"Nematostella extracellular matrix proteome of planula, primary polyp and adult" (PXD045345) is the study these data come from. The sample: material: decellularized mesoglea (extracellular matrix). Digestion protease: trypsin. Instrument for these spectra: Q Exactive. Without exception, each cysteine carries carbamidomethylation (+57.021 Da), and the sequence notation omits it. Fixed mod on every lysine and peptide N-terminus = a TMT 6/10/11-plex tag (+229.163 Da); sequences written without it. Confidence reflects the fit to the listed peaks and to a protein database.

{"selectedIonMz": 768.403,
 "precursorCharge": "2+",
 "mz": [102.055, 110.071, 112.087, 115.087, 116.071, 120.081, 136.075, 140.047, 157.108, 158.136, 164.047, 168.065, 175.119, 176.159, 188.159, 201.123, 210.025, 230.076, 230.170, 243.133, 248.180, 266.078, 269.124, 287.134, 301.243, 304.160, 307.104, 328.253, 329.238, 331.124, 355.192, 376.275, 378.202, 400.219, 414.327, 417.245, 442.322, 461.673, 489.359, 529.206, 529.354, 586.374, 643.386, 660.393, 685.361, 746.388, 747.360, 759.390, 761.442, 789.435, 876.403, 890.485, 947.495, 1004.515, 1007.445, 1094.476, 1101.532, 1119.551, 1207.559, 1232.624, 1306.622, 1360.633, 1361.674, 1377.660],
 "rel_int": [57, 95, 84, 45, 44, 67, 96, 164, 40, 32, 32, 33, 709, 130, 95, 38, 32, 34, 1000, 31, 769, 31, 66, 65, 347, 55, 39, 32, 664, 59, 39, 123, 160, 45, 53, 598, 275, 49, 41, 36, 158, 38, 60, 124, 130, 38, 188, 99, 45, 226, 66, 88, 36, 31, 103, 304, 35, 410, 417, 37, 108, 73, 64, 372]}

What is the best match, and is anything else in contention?
1. VISMETGGDLER: very strong

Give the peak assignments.
175.119 y1 | 304.160 y2 | 417.245 y3 | 747.360 y7 | 876.403 y8 | 1007.445 y9 | 1094.476 y10 | 1207.559 y11 | 329.238 b1 | 442.322 b2 | 529.354 b3 | 660.393 b4 | 789.435 b5 | 890.485 b6 | 947.495 b7 | 1119.551 b9 | 1361.674 b11 | 157.108 y1-H2O | 287.134 y2-NH3 | 400.219 y3-NH3 | 1101.532 b9-H2O | 301.243 a1 | 414.327 a2 | 761.442 a5 | 759.390 precursor-H2O^2 | 201.123 internal IS | 230.076 internal GGD | 243.133 internal LE | 331.124 internal TGGD | 102.055 imm(E) | 112.087 imm(R-NH3) | 230.170 tag ion

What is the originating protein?
Creatine kinase (NEMVEDRAFT_v1g106603, A7S6L6), residues 227 to 238.

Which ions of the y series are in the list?
y1, y2, y3, y7, y8, y9, y10 and y11.

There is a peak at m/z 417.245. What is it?
The ion observed at m/z 417.245 is y3. It represents the last 3 residues (LER), charge 1+.